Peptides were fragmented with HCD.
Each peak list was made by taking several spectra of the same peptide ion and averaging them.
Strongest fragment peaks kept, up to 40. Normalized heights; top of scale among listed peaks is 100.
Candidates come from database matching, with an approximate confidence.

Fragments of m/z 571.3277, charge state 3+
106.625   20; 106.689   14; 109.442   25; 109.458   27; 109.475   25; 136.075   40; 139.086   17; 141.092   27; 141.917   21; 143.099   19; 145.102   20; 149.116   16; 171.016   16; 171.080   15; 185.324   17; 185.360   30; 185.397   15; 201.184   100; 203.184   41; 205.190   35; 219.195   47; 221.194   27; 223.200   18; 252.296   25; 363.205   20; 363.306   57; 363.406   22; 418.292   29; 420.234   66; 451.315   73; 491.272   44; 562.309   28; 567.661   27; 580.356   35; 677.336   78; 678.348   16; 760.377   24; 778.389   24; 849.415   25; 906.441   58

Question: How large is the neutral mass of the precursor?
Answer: 1710.961 Da [(m/z − 1.00728) × 3].

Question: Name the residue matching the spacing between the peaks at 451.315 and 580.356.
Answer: They sit 129.041 apart, and that matches glutamate (E) (residue mass 129.043).

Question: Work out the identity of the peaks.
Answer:
b4: 677.336
y1: 451.315
b1: 420.234
b7: 906.441
b2: 491.272
y2: 580.356
b3: 562.309
b6: 849.415
b5: 778.389
b5-H2O: 760.377
b4+i: 678.348

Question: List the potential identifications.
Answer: [+304.2054]-DAADTAGLLEK[+304.2054] [high]

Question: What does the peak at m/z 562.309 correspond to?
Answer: The signal at m/z 562.309 is annotated b3: the first 3 residues (DAA), charge 1+.

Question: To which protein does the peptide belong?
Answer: Ran-binding protein 1 homolog a (RANBP1A, Q9LMK7), residues 168 to 178.